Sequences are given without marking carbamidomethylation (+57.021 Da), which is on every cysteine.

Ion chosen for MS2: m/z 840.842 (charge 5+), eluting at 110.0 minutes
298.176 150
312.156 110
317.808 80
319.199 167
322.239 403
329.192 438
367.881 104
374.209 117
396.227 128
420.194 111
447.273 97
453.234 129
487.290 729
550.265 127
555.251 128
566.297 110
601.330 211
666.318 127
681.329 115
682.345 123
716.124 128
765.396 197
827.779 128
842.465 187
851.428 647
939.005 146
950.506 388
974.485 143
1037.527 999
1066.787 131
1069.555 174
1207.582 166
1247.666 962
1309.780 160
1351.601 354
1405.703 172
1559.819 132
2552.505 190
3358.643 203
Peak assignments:
| m/z | ion |
|---|---|
| 319.199 | y3 +TAK |
| 601.330 | y6 +NPA |
| 851.428 | y8 +SY |
| 950.506 | y9 +V |
| 1037.527 | y10 +S |
| 1247.666 | y12 +PI |
| 374.209 | b3 +LYP |
| 487.290 | b4 +I |
| 298.176 | int PIS |
| 312.156 | int PVD |
| 396.227 | int PIAN |
Suggested sequence: LYPIANGNNQSPVDIKTSETKHDTSLKPISVSYNPATAK with an M+1 precursor
ID confidence: 50%
Alternatives: LYPIAN(deam)GNNQSPVDIKTSETKHDTSLKPISVSYNPATAK (prob. 5%)
A deamidated peptide is hard to tell from a heavier isotope of the unmodified one.
Observed mass: 4199.174 Da (M+1 peak)

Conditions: The material is from Homo sapiens. The sample: material: colon mucosa biopsy; clinical group: rheumatoid arthritis, gastrointestinal healthy; method: label-free LC-MS/MS, Q Exactive Plus, positive DDA. Protein cleavage by trypsin. The experiment used HCD for fragmentation.